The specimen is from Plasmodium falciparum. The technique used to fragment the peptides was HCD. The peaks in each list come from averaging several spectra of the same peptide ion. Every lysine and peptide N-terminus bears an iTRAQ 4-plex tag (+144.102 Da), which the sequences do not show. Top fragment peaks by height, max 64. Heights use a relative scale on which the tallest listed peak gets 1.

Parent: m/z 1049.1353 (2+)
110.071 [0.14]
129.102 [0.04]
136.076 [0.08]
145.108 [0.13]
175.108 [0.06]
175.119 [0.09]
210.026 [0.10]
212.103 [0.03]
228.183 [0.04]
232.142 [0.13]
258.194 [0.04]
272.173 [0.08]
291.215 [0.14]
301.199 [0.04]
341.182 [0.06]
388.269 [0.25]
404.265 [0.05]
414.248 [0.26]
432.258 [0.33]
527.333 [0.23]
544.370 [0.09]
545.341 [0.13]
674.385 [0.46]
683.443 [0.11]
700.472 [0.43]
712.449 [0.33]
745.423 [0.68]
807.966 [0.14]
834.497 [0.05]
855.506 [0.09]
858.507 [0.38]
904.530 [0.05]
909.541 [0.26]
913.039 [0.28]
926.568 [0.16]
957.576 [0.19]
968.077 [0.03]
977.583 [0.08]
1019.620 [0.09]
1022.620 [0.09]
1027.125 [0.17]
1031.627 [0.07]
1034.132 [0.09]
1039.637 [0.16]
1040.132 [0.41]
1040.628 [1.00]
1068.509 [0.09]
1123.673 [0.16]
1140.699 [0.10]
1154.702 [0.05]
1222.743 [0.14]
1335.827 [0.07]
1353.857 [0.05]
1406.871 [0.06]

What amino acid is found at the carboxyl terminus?
K (lysine).

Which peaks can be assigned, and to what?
{"291.215": "y1 +K", "388.269": "y2 +P", "544.370": "y3 +R", "700.472": "y4 +R", "926.568": "y6 +PE", "1140.699": "y8 +TI", "712.449": "y11^2 +ALV", "232.142": "b1 +S", "432.258": "b3 +LS", "545.341": "b4 +I", "674.385": "b5 +E", "745.423": "b6 +A", "858.507": "b7 +L", "957.576": "b8 +V", "855.506": "b14^2", "683.443": "y4-17", "909.541": "y6-17", "1022.620": "y7-17", "1123.673": "y8-17", "1222.743": "y9-17", "1335.827": "y10-17", "1406.871": "y11-17", "414.248": "b3-18", "527.333": "b4-18", "404.265": "a3", "1040.132": "precursor-18^2", "1040.628": "precursor-17^2", "145.108": "tag ion"}

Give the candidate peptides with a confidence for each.
SLSIEALVTIPERRPK [99%]

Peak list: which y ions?
y1, y2, y3, y4, y6, y8 and y11.

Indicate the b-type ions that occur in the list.
b1, b3, b4, b5, b6, b7, b8 and b14.

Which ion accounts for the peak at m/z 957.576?
Ion b8 is the peak at m/z 957.576: the first 8 residues (SLSIEALV), charge 1+.